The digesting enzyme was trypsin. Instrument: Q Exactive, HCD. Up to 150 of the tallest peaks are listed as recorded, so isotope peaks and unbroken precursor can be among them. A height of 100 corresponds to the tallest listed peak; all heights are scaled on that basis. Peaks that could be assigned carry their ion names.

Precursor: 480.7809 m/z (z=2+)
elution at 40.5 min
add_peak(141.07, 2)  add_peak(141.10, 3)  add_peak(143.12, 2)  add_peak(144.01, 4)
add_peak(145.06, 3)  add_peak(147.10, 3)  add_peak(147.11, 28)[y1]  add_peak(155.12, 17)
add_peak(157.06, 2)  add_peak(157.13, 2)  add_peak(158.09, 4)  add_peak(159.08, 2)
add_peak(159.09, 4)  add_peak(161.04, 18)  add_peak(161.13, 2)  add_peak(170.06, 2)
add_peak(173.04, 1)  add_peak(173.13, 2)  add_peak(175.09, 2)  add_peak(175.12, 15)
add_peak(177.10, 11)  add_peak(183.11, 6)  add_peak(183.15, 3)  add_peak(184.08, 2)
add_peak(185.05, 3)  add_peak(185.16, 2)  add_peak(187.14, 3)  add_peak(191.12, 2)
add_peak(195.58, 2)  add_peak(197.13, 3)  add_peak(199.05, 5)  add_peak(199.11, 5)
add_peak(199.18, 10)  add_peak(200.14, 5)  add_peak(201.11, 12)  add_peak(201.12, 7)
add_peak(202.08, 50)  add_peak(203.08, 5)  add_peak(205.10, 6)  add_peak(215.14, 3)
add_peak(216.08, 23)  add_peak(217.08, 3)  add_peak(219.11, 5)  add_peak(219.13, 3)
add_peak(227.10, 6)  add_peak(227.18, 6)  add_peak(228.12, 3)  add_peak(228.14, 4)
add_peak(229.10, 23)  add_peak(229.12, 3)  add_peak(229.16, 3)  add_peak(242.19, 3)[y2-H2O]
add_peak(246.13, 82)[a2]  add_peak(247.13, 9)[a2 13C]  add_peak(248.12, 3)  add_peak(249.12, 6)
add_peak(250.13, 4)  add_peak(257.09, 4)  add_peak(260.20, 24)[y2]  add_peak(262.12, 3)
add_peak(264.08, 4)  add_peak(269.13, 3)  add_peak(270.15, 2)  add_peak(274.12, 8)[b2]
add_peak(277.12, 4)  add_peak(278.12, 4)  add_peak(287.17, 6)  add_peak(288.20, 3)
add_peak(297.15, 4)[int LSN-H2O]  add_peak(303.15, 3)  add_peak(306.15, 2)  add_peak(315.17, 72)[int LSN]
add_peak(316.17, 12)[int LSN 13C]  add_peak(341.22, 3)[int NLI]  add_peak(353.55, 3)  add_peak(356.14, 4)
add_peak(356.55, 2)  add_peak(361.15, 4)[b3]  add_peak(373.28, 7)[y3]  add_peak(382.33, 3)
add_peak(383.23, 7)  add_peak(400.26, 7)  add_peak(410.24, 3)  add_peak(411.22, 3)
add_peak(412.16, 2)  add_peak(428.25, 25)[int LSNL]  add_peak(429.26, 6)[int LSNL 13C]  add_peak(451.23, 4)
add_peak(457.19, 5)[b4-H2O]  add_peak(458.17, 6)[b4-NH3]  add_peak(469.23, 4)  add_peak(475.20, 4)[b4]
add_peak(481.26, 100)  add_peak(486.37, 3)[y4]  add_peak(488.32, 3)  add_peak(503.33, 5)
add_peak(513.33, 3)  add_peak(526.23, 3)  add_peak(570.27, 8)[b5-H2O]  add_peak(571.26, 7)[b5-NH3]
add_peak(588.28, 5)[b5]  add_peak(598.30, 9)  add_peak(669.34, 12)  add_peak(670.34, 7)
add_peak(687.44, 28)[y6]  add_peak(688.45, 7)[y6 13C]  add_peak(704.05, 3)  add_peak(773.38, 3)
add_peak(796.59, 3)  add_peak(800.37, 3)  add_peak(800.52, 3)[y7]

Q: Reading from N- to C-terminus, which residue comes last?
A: It is lysine (K).

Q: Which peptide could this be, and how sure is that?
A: C[+57.0215]LSNLIIK
P(correct): 99%